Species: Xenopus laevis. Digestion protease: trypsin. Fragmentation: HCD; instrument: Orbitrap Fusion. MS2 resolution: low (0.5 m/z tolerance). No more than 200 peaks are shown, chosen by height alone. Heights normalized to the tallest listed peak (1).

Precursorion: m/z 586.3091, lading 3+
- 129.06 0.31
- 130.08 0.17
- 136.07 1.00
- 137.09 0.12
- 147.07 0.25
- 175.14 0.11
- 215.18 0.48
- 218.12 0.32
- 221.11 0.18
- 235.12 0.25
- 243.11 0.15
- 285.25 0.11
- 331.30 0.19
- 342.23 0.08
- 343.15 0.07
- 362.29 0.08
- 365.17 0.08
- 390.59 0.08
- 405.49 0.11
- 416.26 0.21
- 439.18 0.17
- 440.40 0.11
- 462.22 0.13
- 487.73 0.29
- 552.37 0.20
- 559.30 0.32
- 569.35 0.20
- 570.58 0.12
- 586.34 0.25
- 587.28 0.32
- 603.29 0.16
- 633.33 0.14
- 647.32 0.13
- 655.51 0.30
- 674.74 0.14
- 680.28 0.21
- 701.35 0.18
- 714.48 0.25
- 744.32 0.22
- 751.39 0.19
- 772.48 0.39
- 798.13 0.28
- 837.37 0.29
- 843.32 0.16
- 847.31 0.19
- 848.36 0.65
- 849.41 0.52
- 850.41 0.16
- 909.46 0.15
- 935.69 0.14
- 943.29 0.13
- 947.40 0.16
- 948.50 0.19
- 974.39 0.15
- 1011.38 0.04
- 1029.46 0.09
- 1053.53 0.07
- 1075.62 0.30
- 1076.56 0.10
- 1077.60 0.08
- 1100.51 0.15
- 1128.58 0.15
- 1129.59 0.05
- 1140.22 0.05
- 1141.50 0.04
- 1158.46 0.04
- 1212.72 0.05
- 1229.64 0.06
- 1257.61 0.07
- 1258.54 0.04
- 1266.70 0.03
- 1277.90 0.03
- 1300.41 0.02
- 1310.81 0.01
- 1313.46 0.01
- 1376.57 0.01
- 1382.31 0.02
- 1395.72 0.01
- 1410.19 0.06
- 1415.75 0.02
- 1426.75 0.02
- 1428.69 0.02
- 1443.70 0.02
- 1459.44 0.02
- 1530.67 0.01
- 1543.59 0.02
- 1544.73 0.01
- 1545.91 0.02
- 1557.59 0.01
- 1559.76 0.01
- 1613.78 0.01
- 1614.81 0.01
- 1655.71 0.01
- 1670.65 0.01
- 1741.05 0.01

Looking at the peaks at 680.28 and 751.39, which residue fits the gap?
Gap of 71.11 observed, consistent with residue mass 71.04 for alanine (A).

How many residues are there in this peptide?
It contains 15 residues.

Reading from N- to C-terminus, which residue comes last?
Arginine, i.e. R.

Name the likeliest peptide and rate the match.
YGINPHQVPAQIYTR
Chance of being right: 99%

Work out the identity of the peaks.
175.14 y1, 439.18 y3, 552.37 y4, 680.28 y5, 751.39 y6, 848.36 y7, 947.40 y8, 1075.62 y9, 1212.72 y10, 655.51 y11^2, 221.11 b2, 909.46 b8, 603.29 b11^2, 136.07 immonium Y, 1076.56 y9 13C

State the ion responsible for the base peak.
The ion immonium Y accounts for m/z 136.07: the immonium ion of tyrosine.